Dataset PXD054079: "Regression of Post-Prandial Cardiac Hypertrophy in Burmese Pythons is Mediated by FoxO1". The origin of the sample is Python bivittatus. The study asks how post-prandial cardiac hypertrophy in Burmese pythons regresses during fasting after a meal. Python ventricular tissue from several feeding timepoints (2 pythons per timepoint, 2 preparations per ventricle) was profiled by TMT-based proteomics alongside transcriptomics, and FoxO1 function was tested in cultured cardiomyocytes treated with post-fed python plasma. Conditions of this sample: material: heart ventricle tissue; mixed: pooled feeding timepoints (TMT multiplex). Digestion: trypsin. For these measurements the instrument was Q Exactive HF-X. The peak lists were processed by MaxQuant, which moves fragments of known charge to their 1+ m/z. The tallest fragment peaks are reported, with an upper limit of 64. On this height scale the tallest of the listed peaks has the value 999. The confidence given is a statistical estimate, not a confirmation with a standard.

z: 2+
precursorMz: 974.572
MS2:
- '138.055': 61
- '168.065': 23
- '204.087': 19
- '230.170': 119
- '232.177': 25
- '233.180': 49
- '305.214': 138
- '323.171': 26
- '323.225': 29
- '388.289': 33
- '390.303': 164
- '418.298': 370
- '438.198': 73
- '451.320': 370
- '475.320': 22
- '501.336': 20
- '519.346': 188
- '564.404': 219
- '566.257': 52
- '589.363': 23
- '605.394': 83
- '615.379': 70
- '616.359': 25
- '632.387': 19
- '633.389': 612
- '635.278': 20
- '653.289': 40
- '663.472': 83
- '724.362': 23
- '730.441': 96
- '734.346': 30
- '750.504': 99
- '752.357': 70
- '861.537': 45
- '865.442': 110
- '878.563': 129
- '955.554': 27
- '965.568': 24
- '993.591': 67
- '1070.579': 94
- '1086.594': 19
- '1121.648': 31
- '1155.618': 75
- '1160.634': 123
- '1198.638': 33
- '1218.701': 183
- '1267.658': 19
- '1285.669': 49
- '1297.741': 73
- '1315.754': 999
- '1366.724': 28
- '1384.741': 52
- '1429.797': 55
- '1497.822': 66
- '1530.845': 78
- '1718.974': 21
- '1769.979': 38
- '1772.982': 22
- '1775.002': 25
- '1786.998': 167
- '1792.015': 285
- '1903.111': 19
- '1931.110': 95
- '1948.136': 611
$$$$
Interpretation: (+304.21)-ITNPPQDQSVIK(+304.21)
Confidence: near certain
Runners-up: none
Modifications: a TMTpro tag on the N-terminus and a TMTpro tag on K12
Elemental formula: C74[13C]14H148N18[15N]4O26
Matched intensity: 77%
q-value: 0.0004
Source protein: Protein sidekick-2 isoform X1 (SDK2, A0A9F5MUD4)
Position in protein: 424-435
Interpreted peaks: cleaved tag (305.214), PPQ internal (323.171), a1 (390.303), b1 (418.298), PPQD internal (438.198), y1 (451.320), b2-H2O (501.336), b2 (519.346), y2 (564.404), PPQDQ internal (566.257), a3 (605.394), b3-H2O (615.379), b3-NH3 (616.359), b3 (633.389), PPQDQS internal (653.289), y3 (663.472), b4 (730.441), y4 (750.504), y5-NH3 (861.537), y5 (878.563), b6 (955.554), p-H2O^2 (965.568), y6 (993.591), b7 (1070.579), y7 (1121.648), b8 (1198.638), y8 (1218.701), b9-H2O (1267.658), b9 (1285.669), y9-H2O (1297.741), y9 (1315.754), b10-H2O (1366.724), b10 (1384.741), y10 (1429.797), b11 (1497.822), y11 (1530.845), p (1948.136)